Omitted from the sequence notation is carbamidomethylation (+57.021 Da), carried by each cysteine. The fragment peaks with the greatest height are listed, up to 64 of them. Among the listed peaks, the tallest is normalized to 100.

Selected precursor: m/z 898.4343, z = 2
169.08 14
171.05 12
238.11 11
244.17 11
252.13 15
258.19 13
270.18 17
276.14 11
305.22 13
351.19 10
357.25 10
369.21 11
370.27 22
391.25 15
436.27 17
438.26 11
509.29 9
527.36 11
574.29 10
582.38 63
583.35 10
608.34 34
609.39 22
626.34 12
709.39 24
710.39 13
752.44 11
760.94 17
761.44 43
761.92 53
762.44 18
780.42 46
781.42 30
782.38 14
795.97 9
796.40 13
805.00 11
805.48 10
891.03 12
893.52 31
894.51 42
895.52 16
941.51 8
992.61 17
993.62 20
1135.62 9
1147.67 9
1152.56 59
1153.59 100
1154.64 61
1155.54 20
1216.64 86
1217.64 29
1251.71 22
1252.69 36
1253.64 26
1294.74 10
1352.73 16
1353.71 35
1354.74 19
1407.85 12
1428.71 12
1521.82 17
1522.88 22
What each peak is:
m/z 1152.56: y11
m/z 780.42: y8
m/z 608.34: y6
m/z 893.52: y9
m/z 709.39: y7
m/z 1251.71: y12
m/z 992.61: y10
m/z 760.94: y15^2
m/z 436.27: y4
m/z 1352.73: y13
m/z 305.22: y3
m/z 710.39: y7 isotope
m/z 258.19: b3-H2O
m/z 626.34: b7-H2O
m/z 171.05: b2-H2O
m/z 276.14: b3
m/z 527.36: b6-H2O
m/z 1135.62: y11-NH3
Likeliest peptide: TSSPATVCVIATGDMGTK
Probability: 0.99
Competing matches: none found
Modifications: only the fixed ones
Chemical formula: C73H126N20O28S2
Monoisotopic mass: 1794.8492 Da
Precursor error: +2.7 ppm
Intensity explained: 26%
Bond coverage: 11 of 17
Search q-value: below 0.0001

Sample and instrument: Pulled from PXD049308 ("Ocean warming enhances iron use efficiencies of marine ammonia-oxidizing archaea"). The sample comes from Nitrosopumilus maritimus SCM1. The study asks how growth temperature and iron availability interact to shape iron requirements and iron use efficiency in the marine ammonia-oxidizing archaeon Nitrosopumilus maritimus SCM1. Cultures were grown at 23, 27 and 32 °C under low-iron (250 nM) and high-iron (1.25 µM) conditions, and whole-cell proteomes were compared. Sample conditions: strain: SCM1; material: whole cells; medium: trace metal clean medium with 1 mM ammonia. The peptides result from digestion with trypsin. The mass spectrometer used for acquisition was Orbitrap Fusion. The fragment scans are low resolution (about ±0.5 m/z).